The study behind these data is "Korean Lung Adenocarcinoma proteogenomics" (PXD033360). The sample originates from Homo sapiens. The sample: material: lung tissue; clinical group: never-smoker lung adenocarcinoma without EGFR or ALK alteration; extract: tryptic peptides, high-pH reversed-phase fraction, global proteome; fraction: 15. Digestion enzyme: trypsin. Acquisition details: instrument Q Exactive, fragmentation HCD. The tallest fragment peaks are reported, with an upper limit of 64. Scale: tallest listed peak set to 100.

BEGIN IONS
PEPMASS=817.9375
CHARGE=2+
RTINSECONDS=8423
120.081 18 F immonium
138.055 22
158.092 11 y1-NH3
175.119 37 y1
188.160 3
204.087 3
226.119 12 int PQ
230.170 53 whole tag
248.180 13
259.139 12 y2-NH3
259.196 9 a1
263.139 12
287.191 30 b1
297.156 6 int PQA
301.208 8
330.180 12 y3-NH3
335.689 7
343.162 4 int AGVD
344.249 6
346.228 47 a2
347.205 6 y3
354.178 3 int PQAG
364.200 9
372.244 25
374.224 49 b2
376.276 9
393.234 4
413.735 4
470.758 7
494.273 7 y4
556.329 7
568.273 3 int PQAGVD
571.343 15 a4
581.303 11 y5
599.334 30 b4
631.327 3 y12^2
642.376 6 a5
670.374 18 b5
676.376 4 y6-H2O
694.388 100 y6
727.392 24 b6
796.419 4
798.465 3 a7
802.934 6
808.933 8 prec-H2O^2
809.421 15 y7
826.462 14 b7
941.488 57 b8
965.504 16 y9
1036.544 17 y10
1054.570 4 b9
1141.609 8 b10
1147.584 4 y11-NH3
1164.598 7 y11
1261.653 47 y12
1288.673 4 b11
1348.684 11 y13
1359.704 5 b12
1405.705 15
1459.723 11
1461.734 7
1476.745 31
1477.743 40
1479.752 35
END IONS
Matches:
* [+229.1629]-GSPQAGVDLSFATR: 0.99
Molecular formula: C68[13C]4H116N19[15N]O23
Theoretical neutral mass: 1633.8627 Da
Mass error: -1.4 ppm
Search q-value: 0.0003
Protein: Beta-1-syntrophin (SNTB1, Q13884)